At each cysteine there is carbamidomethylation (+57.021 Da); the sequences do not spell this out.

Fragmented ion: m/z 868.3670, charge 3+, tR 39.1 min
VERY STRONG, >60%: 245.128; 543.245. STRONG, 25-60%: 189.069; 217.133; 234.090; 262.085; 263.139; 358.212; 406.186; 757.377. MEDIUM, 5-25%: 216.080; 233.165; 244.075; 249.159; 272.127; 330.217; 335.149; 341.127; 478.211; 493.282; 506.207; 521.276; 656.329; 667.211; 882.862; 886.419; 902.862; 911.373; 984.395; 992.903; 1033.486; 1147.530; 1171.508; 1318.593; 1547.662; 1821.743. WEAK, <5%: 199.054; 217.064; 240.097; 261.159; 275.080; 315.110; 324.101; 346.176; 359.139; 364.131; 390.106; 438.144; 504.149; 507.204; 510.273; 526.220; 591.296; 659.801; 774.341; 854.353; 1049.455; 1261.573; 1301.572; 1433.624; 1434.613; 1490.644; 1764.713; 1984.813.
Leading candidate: CTPFIYGGCGGN[Deamidated]GNNFETLHACR
Estimated confidence: secure
Other possibilities: n/a
PTMs: deamidation on N12
Chemical formula: C109H159N33O36S3
Calculated monoisotopic mass: 2602.0788 Da
Precursor error: +0.2 ppm
Bond coverage: 20 of 22
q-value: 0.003
Peak assignments: int PF-CO 217.13, int FI-CO 233.17, a(2) 234.09, b(2)-H2O 244.08, int PF 245.13, int FI 261.16, b(2) 262.09, y(4)²⁺ 272.13, int GGC 275.08, y(2) 335.15, b(3)-H2O 341.13, int TPF 346.18, int PFI 358.21, b(3) 359.14, int CGGN[Deamidated] 390.11, y(3) 406.19, int YGGC 438.14, a(4) 478.21, b(4) 506.21, int PFIY 521.28, y(4)-NH3 526.22, y(4) 543.25, y(5) 656.33, y(11)²⁺ 659.80, y(6) 757.38, y(14)²⁺ 774.34, y(15)²⁺ 854.35, y(16)²⁺ 882.86, y(7) 886.42, y(17)-NH3²⁺ 902.86, y(17)²⁺ 911.37, y(18)-NH3²⁺ 984.40, y(18)²⁺ 992.90, y(8) 1033.49, y(19)²⁺ 1049.46, y(9) 1147.53, y(21)²⁺ 1171.51, y(10) 1261.57, y(11)-NH3 1301.57, y(11) 1318.59, y(12) 1433.62, y(13) 1490.64, y(14) 1547.66, y(16) 1764.71, y(17) 1821.74, y(18) 1984.81

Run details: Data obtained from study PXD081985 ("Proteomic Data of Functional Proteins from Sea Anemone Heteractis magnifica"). Experimental condition: organism: Heteractis magnifica; material: tentacle tissue. Protease for the digest: trypsin. For these measurements the instrument was Q Exactive and fragmentation was done by HCD.